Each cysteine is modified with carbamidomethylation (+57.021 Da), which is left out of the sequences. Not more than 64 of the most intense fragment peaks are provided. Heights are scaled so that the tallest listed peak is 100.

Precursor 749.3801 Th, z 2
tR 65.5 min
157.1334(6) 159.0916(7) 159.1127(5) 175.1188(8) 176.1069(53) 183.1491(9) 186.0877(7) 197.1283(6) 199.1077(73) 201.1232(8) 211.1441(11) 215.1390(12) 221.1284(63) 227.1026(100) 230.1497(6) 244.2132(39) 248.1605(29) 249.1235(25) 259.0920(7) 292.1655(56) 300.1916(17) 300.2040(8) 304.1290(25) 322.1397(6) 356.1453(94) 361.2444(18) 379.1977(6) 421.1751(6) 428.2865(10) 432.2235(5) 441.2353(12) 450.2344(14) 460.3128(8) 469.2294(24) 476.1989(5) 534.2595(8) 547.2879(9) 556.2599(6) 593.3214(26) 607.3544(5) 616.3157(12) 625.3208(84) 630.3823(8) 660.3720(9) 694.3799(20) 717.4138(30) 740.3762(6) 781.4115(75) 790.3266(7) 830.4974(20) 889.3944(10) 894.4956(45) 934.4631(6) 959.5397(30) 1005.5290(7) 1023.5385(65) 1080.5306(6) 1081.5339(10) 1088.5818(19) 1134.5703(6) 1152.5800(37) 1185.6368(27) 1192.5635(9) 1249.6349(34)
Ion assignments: 221.13 = a2; 230.15 = y2-H2O; 248.16 = y2; 249.12 = b2; 356.15 = internal PEE; 361.24 = y3; 421.18 = internal SSM(+15.99)V; 460.31 = y4; 469.23 = internal PEEI; 556.26 = internal PEEIS; 593.32 = y11-CH4SO^2; 607.35 = y5; 616.32 = y11-H2O^2; 625.32 = y11^2; 630.38 = y6-CH4SO; 694.38 = y6; 717.41 = y7-CH4SO; 740.38 = precursor-H2O^2; 781.41 = y7; 830.50 = y8-CH4SO; 894.50 = y8; 959.54 = y9-CH4SO; 1005.53 = y9-H2O; 1023.54 = y9; 1088.58 = y10-CH4SO; 1134.57 = y10-H2O; 1152.58 = y10; 1185.64 = y11-CH4SO; 1249.63 = y11
Putative IDs:
#1 FTPEEISSM(+15.99)VLTK (prob. 99%)
PTMs: oxidation on M9
Intensity explained: 59%
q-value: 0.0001
Organism: Entamoeba histolytica
Observed mass: 1496.746 Da
Order not shown by the fragments: F1-T2, T12-K13

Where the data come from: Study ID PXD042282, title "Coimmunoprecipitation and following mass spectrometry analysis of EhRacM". Sample species: Entamoeba histolytica HM-1:IMSS. The digesting enzyme was trypsin. Instrument for these spectra: Orbitrap Fusion Lumos.